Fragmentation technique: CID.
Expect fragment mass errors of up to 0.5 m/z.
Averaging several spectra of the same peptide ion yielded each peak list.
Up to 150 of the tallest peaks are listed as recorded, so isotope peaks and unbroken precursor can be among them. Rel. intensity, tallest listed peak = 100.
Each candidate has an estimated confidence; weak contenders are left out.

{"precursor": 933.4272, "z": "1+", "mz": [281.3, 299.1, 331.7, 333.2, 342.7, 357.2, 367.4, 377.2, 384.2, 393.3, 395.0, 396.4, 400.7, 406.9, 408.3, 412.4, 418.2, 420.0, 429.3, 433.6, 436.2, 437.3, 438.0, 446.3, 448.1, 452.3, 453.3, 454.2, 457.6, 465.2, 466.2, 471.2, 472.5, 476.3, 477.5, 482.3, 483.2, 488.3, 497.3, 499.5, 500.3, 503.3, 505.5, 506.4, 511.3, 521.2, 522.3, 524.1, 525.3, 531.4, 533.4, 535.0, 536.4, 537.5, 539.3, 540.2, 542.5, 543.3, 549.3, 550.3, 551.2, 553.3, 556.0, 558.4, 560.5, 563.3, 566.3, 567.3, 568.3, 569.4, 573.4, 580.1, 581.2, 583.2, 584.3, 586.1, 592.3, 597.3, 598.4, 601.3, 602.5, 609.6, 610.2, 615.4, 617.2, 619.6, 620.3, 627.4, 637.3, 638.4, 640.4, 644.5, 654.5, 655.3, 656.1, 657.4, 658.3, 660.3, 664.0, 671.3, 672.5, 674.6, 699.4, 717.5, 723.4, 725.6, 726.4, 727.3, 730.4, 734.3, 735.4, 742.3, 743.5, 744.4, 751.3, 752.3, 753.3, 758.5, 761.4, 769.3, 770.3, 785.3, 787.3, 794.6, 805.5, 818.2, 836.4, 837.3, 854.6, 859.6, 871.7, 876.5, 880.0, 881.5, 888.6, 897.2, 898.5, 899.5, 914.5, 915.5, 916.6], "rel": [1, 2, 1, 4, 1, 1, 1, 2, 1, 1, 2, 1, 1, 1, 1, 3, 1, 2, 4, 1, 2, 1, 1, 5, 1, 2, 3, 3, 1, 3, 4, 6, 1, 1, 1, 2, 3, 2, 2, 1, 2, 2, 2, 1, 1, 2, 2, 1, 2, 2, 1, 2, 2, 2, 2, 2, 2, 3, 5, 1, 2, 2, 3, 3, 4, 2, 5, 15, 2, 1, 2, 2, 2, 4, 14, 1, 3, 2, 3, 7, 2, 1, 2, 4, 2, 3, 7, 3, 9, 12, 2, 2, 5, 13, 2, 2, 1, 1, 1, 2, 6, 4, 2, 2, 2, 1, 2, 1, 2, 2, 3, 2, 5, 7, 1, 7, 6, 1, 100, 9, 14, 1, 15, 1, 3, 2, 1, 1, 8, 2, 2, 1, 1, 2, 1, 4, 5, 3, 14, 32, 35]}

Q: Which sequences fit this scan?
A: GDSNNLADK
Certainty: 0.99

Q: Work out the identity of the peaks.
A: {"584.3": "b6-NH3", "655.3": "b7-NH3", "761.4": "y7", "769.3": "b8-H2O", "770.3": "b8-NH3", "787.3": "b8", "915.5": "parent-H2O"}

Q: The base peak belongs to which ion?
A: At m/z 761.4 the ion is y7, which denotes the last 7 residues (SNNLADK), charge 1+.

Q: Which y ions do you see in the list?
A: y7.

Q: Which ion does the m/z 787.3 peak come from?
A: The ion at m/z 787.3 is b8, corresponding to the first 8 residues (GDSNNLAD), charge 1+.